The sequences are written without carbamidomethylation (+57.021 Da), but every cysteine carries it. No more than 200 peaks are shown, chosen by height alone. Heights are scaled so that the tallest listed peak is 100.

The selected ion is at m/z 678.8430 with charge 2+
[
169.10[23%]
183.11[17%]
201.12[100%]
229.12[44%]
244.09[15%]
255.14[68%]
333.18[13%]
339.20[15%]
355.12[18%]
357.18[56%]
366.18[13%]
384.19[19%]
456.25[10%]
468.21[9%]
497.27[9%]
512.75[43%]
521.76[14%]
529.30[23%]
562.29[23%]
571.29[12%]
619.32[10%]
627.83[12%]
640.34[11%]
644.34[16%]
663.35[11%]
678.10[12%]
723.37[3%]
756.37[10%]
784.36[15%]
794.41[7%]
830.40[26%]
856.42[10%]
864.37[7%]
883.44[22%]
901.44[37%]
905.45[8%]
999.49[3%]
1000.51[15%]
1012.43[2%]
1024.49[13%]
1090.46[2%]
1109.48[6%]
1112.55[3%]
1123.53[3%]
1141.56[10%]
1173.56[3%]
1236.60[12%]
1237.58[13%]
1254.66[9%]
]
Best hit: DLQVAGEFLEHV
Estimated probability: 0.99
PTMs: none; Monoisotopic mass: 1355.6721 Da; Precursor error: -0.5 ppm; Share of listed intensity explained: 48%; Cleavages seen: 8 of 11; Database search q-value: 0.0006; Taxon: Salmo salar; Measured neutral mass: 1355.671 Da; Cleavage: one end was not made by the enzyme; Order not fixed by the main ion series: D1-L2, G6-E7, H11-V12
Fragment annotation: 201.12: a2, 229.12: b2, 255.14: y2, 357.18: b3, 366.18: y3-H2O, 384.19: y3, 456.25: b4, 497.27: y4, 644.34: y5, 830.40: y7, 901.44: y8, 1000.51: y9

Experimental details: This one is from Salmo salar. The sample: material: blood plasma. Enzyme: trypsin. These spectra were measured on Q Exactive.